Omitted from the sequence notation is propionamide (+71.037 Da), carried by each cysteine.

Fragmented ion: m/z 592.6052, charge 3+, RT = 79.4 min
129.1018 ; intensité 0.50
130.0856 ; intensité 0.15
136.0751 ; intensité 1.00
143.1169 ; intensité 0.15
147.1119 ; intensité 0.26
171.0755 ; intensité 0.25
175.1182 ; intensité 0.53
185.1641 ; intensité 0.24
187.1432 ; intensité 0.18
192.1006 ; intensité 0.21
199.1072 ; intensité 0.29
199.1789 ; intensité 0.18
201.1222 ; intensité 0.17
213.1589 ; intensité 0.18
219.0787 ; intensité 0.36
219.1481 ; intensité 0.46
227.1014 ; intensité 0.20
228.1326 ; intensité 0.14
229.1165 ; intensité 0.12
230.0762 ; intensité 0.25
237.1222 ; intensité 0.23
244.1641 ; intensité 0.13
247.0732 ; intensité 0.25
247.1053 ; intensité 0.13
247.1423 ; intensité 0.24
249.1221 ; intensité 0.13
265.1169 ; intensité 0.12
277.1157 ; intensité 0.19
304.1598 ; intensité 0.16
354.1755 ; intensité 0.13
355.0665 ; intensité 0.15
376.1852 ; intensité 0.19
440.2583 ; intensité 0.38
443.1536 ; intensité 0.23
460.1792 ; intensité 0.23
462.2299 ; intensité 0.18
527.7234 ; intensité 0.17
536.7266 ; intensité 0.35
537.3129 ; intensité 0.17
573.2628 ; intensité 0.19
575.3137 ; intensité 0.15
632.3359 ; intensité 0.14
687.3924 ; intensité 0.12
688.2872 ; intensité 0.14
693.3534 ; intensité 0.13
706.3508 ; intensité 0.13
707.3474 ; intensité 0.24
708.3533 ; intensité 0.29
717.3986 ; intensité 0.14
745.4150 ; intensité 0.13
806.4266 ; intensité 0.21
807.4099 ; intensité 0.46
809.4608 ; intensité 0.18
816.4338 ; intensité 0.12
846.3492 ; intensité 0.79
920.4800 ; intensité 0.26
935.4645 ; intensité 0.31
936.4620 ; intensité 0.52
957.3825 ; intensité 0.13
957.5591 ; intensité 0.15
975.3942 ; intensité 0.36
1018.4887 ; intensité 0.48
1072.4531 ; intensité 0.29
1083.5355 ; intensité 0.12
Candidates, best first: no reliable match
Observed mass: 1774.794 Da

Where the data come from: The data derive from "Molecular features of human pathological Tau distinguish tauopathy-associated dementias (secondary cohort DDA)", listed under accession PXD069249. The sample was taken from Homo sapiens. Sample conditions: material: brain tissue, Brodmann area 39; extract: sarkosyl-insoluble fraction; clinical group: corticobasal degeneration. Digestion was done with trypsin. The peptide ions were fragmented by HCD; the mass spectrometer was Q Exactive HF.